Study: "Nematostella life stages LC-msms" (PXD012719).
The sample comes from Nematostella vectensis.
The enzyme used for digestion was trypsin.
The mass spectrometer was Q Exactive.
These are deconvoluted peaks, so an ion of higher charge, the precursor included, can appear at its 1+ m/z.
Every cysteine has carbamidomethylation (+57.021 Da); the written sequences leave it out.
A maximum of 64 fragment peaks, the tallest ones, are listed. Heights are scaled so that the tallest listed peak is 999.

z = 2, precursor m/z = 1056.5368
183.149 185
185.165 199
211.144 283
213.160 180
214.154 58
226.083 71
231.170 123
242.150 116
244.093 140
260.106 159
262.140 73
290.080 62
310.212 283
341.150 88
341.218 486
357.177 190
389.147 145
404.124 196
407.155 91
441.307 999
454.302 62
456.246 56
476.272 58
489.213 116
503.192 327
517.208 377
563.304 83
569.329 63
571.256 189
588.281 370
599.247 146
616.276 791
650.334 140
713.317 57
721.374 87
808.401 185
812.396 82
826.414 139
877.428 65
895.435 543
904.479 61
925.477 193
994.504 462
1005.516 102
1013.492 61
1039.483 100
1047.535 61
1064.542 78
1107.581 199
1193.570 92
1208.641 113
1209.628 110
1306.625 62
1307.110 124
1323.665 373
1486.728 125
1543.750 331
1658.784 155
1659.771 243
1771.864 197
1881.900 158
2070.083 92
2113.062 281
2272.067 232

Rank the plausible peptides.
VIQLDGYDTLVSSASSTLDK (0.99)

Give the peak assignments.
185.165,a2
213.160,b2
262.140,y2
341.218,b3
357.177,internal QLD
454.302,b4
476.272,y4
563.304,y5
569.329,b5
650.334,y6
721.374,y7
808.401,y8
877.428,y9-H2O
895.435,y9
994.504,y10
1047.535,precursor-H2O++
1107.581,y11
1208.641,y12
1306.625,y13-NH3
1323.665,y13
1486.728,y14
1543.750,y15
1658.784,y16
1771.864,y17
1881.900,y18-H2O

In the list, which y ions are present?
y2, y4, y5, y6, y7, y8, y9, y10, y11, y12, y13, y14, y15, y16 and y17.

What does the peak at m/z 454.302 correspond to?
m/z 454.302 is labelled b4, which refers to the first 4 residues (VIQL), charge 1+.